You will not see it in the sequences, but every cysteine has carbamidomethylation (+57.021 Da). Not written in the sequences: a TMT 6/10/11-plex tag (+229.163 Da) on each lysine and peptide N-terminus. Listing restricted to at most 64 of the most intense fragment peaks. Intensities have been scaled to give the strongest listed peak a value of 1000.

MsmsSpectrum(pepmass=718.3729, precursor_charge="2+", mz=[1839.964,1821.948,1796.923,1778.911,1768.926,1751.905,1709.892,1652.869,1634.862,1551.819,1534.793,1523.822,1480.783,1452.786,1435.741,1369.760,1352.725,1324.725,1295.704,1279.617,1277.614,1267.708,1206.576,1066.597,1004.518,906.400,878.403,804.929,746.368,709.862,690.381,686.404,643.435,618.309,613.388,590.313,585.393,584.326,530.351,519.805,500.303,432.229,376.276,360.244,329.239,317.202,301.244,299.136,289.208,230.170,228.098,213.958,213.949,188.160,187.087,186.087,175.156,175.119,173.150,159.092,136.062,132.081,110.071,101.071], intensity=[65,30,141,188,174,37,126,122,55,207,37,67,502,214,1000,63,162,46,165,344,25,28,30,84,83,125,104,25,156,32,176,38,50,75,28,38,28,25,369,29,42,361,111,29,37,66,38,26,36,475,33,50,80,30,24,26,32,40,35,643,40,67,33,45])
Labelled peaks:
- y1 +K, 376.276
- y3 +PG, 530.351
- y4 +C, 690.381
- y6 +WQ, 1004.518
- b1 +S, 317.202
- b2 +D, 432.229
- b3 +W, 618.309
- b4 +Q, 746.368
- b5 +C, 906.400
- a1, 289.208
- a3, 590.313
- a5, 878.403
- parent-NH3++, 709.862
- parent, 1435.741
- immonium Q, 101.071
- immonium W, 159.092
- cleaved tag, 230.170
Proposed peptide: SDWQCPGK (confidence 0.99)
Modified residues: only the fixed ones; Formula: C57[13C]8H100N14[15N]2O18S; Calculated monoisotopic mass: 1434.7331 Da; Share of listed intensity explained: 51%; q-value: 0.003; Source protein: Antileukoproteinase (SLPI, P03973); Residues: 53-60; Precursor neutral mass: 1434.731 Da; Specificity: one end was not made by the enzyme; Residues whose order the peaks leave open: P6-G7

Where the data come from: This one is from Homo sapiens. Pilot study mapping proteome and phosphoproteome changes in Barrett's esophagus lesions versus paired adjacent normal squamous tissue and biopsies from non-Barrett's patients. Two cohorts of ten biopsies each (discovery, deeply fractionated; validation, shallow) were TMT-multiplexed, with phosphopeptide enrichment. Recorded for this sample: material: esophageal biopsy; multiplexed: Barrett's esophagus, paired adjacent normal and non-Barrett's control biopsies. Proteins were cut into peptides with trypsin. MS instrument: Q Exactive HF-X. Processing: isotope clusters collapsed and converted to charge 1; other peaks left as measured.